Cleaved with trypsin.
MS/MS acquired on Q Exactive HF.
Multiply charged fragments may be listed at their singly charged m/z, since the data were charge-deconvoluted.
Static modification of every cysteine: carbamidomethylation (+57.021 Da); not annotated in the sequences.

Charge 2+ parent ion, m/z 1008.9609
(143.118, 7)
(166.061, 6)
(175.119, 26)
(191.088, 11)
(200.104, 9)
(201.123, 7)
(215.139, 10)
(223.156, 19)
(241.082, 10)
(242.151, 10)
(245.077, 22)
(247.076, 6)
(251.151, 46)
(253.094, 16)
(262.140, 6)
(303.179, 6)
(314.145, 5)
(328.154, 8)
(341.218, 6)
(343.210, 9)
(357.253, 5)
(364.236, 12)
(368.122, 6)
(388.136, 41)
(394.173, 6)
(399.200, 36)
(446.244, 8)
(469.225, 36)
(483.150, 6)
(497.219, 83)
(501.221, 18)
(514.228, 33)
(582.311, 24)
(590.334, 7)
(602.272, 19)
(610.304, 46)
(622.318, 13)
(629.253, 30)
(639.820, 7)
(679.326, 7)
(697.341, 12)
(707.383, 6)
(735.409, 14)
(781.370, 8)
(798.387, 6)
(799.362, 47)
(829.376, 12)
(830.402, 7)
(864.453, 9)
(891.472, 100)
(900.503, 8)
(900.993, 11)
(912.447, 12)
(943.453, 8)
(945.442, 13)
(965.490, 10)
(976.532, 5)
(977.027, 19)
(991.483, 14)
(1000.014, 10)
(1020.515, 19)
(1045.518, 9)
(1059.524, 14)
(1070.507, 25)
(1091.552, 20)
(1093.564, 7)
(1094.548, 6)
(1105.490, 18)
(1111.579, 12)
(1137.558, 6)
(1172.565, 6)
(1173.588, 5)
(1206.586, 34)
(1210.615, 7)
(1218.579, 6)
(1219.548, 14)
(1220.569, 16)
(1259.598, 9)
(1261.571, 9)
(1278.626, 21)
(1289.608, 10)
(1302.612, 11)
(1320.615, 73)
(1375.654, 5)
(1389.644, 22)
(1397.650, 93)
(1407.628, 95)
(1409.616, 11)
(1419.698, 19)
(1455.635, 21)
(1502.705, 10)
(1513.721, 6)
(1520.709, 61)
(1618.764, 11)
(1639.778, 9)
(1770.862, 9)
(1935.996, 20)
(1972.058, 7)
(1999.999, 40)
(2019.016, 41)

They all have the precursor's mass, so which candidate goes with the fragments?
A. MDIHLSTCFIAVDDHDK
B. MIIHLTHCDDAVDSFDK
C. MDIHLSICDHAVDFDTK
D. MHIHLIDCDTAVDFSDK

Selected: A, MDIHLSTCFIAVDDHDK. The b and y ion matches total 20 for A, 3 for B, 10 for C and 3 for D.

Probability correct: 0.99
What each peak is: 262.140 y2; 399.200 y3; 514.228 y4; 629.253 y5; 799.362 y7; 912.447 y8; 1059.524 y9; 1219.548 y10; 1407.628 y12; 1520.709 y13; 1770.862 y15; 943.453 y16(2+); 247.076 b2; 497.219 b4; 610.304 b5; 697.341 b6; 798.387 b7; 1105.490 b9; 1218.579 b10; 1289.608 b11; 1502.705 y13-H2O; 1639.778 y14-H2O; 679.326 b6-H2O; 469.225 a4; 582.311 a5; 364.236 internal-IHL; 368.122 internal-DDH; 483.150 internal-DDHD